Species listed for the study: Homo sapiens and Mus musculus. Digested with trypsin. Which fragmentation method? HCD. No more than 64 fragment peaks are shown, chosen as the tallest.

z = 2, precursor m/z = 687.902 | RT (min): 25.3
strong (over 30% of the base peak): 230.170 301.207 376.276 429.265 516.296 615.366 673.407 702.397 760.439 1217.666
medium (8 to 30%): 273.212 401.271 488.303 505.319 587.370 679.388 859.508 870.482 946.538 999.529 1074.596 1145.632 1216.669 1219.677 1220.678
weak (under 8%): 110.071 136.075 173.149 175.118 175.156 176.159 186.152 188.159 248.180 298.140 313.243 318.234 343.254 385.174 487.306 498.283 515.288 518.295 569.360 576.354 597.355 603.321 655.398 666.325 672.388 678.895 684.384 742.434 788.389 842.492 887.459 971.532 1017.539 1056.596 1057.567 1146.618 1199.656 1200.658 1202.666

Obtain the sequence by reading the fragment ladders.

A neutral mass of 1373.789 Da follows from the precursor at m/z 687.902 with charge 2+.

With water plus a proton (19.018) as the starting point, the y ladder from the C-terminus reads:
y1 376.276: +357.258 = K(+229.16)
y2 505.319: +129.043 = E
y3 576.354: +71.035 = A
y4 673.407: +97.053 = P
y5 760.439: +87.032 = S
y6 859.508: +99.069 = V
y7 946.538: +87.030 = S
y8 1074.596: +128.058 = Q
Last y ion to whole peptide (MH+): 300.20 = A with the terminal +229.16

From a start of one proton (1.007), the b ions read from the N-terminal end:
b1 301.207: +300.200 = A with the terminal +229.16
b2 429.265: +128.058 = Q
b3 516.296: +87.031 = S
b4 615.366: +99.070 = V
b5 702.397: +87.031 = S
b7 870.482: +168.085 = a gap that could be A + P
b8 999.529: +129.047 = E
The last b ion falls 357.26 short of MH+ minus water, which corresponds to K(+229.16)

Peptide match (+229.16)-AQSVSPAEK(+229.16); calc. mass 1373.792 Da.

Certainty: very high
What each peak is: [(230.170, "tag ion"), (273.212, "a1"), (298.140, "int. PAE"), (301.207, "b1"), (376.276, "y1"), (385.174, "int. SPAE"), (401.271, "a2"), (429.265, "b2"), (487.306, "y2-H2O"), (488.303, "a3"), (498.283, "b3-H2O"), (505.319, "y2"), (516.296, "b3"), (576.354, "y3"), (587.370, "a4"), (597.355, "b4-H2O"), (615.366, "b4"), (655.398, "y4-H2O"), (673.407, "y4"), (678.895, "parent-H2O^2"), (679.388, "parent-NH3^2"), (684.384, "b5-H2O"), (702.397, "b5"), (742.434, "y5-H2O"), (760.439, "y5"), (842.492, "a7"), (859.508, "y6"), (870.482, "b7"), (946.538, "y7"), (971.532, "a8"), (999.529, "b8"), (1056.596, "y8-H2O"), (1057.567, "y8-NH3"), (1074.596, "y8")]